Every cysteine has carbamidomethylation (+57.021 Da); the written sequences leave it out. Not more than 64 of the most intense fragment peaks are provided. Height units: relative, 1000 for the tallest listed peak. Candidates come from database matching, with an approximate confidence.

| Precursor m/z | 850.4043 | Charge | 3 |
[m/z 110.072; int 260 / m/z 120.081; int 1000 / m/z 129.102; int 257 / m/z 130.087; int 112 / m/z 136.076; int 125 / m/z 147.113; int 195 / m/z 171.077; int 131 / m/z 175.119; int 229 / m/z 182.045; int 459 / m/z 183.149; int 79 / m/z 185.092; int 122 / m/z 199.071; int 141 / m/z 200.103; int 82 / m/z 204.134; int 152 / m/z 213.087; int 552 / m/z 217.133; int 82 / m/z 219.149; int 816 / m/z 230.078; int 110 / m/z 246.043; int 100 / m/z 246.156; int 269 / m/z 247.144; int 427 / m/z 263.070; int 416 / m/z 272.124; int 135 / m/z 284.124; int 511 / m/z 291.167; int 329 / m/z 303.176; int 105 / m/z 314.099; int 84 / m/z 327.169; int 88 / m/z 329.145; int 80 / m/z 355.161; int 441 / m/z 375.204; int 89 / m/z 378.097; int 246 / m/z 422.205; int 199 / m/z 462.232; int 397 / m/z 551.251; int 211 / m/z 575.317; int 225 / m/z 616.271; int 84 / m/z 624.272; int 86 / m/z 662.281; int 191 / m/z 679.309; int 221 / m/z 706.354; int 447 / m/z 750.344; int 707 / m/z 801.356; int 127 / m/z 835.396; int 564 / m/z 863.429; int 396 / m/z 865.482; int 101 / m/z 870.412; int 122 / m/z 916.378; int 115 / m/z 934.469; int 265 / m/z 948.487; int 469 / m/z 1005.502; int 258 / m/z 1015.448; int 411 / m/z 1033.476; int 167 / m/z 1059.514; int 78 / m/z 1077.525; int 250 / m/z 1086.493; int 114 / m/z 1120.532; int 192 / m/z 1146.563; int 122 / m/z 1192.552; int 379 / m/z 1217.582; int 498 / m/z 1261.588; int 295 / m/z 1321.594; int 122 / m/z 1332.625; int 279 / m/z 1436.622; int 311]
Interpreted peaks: imm. H at 110.072, imm. F at 120.081, y1-H2O at 129.102, y1-NH3 at 130.087, imm. Y at 136.076, y1 at 147.113, PD-CO internal at 185.092, AQ internal at 200.103, y2 at 204.134, PD internal at 213.087, a2 at 219.149, b2 at 247.144, VDG internal at 272.124, DAP internal at 284.124, y3 at 291.167, AQE internal at 329.145, APDA internal at 355.161, y4 at 422.205, y5 at 551.251, y6-NH3 at 662.281, y6 at 679.309, y7 at 750.344, y8 at 863.429, b8 at 870.412, y9 at 934.469, y10 at 1005.502, b9 at 1033.476, y11 at 1120.532, b10 at 1146.563, y12 at 1217.582, b11 at 1261.588, b12 at 1332.625
Suggested sequence: FVVDGQHSYIDAPDAALAQEMSGK
Conf.: secure, 99%
Modifications: none
Calculated mass: 2548.1904 Da
Mass error: +0.3 ppm
Intensity explained: 58%
Backbone bonds with an ion: 17 of 23
Measured neutral mass: 2548.191 Da
Order taken from the database: F1-V2, V3-S8

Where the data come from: The study covers Spodoptera frugiperda and Trichoplusia ni. Digestion protease: trypsin. Fragment peaks have been charge-reduced to 1+ wherever their charge could be determined.